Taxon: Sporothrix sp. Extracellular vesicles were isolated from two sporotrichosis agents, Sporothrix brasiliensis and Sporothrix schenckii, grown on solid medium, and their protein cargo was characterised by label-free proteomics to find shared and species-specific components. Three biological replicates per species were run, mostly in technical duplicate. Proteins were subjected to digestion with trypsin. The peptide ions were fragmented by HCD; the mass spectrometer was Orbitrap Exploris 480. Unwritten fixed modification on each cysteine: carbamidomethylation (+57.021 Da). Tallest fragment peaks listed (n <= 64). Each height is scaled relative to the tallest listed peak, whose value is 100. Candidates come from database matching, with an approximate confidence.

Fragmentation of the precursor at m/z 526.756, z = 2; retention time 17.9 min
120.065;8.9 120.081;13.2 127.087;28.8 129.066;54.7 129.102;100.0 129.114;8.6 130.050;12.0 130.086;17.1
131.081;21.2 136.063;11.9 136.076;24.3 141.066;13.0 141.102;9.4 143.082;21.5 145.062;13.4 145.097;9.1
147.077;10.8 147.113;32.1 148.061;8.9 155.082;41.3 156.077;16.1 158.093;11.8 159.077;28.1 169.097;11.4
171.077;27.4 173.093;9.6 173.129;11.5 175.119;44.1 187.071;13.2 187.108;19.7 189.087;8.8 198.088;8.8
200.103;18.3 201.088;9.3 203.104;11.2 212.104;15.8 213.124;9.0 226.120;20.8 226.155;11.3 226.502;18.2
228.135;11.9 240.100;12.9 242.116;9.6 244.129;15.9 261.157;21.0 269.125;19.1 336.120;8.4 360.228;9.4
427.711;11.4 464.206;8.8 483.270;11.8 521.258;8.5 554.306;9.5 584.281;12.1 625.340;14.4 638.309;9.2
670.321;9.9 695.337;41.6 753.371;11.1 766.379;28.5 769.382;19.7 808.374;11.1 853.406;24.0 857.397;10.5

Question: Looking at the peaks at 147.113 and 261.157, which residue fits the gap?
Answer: Observed 114.044, residue mass 114.043, matched to asparagine (N).

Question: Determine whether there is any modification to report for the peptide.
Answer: No, there is none to report.

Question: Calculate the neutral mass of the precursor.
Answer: 1051.497 Da, where the mass equals 2 times (m/z − 1.00728).

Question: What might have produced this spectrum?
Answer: AGASAGYDVNK
ID confidence: near certain
Runners-up: none

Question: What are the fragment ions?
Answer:
mz,ion
129.066,b2
129.102,y1-H2O
130.086,y1-NH3
136.076,imm. Y
147.113,y1
200.103,b3
244.129,y2-NH3
261.157,y2
269.125,b4-H2O
336.120,int GYD
360.228,y3
638.309,y5
695.337,y6
766.379,y7
853.406,y8